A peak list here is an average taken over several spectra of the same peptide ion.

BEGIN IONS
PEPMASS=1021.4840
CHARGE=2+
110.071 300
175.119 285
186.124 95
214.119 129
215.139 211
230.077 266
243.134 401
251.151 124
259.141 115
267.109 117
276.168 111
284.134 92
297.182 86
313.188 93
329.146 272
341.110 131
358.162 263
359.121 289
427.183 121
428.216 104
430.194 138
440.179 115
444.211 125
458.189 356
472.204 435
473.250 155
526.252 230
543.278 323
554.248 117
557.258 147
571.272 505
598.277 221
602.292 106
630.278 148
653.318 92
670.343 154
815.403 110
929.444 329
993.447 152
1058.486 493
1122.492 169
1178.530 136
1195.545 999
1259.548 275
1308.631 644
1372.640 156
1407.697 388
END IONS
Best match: IEDNVVIHENNVENM(ox)TR
Probability: 99%
Also possible: none
Chemical formula: C83H136N26O32S; Theoretical neutral mass: 2040.9535 Da; Backbone bonds with an ion: 10 of 16; Protein's organism: Escherichia coli; Residues whose order the peaks leave open: I1-E2, N10-M15
Marked peaks:
m/z 1195.55: y10-CH4SO
m/z 1308.63: y11-CH4SO
m/z 571.27: b5
m/z 1058.49: y9-CH4SO
m/z 472.20: b4
m/z 243.13: b2
m/z 1407.70: y12-CH4SO
m/z 458.19: int EDNV
m/z 929.44: y8-CH4SO
m/z 543.28: a5
m/z 110.07: immonium H
m/z 359.12: int EDN
m/z 175.12: y1
m/z 1259.55: y10
m/z 329.15: int DNV
m/z 358.16: b3
m/z 598.28: y10-CH4SO++
m/z 215.14: a2
m/z 1122.49: y9
m/z 1372.64: y11
m/z 473.25: y4-CH4SO
m/z 670.34: b6
m/z 993.45: y8
m/z 630.28: y10++
m/z 341.11: int EDN-H2O
m/z 444.21: a4
m/z 554.25: b5-NH3
m/z 259.14: y2-NH3
m/z 276.17: y2
m/z 815.40: y7-CH4SO
m/z 602.29: y5-CH4SO
m/z 428.22: int DNVV
m/z 313.19: int NVV
m/z 653.32: b6-NH3

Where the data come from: Organism of origin: Escherichia coli. Which fragmentation method? HCD.